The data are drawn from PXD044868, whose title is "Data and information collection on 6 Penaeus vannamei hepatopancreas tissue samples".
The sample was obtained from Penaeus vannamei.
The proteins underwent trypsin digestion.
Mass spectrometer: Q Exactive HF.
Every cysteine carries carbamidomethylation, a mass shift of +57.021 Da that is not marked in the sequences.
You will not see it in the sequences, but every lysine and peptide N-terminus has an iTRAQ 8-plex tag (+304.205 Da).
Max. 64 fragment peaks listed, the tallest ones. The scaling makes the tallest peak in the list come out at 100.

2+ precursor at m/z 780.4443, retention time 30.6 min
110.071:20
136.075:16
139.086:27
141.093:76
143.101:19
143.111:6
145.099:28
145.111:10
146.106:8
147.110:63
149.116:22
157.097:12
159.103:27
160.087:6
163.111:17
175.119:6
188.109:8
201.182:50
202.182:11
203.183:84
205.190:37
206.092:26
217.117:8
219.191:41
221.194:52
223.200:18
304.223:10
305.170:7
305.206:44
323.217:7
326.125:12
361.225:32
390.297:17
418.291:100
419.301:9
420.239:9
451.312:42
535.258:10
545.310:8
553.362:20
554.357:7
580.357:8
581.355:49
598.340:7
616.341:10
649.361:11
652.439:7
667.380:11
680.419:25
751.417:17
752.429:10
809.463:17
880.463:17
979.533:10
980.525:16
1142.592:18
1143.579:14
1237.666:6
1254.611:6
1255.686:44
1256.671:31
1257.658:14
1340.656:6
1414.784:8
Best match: LYVEGNEK
Probability correct: 99%
Precursor mass error: -4.9 ppm | Explained intensity: 27% | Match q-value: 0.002 | Source protein: Collagen IV NC1 domain-containing protein (C7M84_013054, A0A3R7QIQ8) | Protein positions: 315-322 | Order not shown by the fragments: G5-N6
Explained peaks:
| m/z | ion |
|---|---|
| 451.312 | y1 |
| 580.357 | y2 |
| 751.417 | y4 |
| 880.463 | y5 |
| 979.533 | y6 |
| 1142.592 | y7 |
| 418.291 | b1 |
| 581.355 | b2 |
| 680.419 | b3 |
| 809.463 | b4 |
| 980.525 | b6 |
| 390.297 | a1 |
| 553.362 | a2 |
| 652.439 | a3 |
| 136.075 | imm(Y) |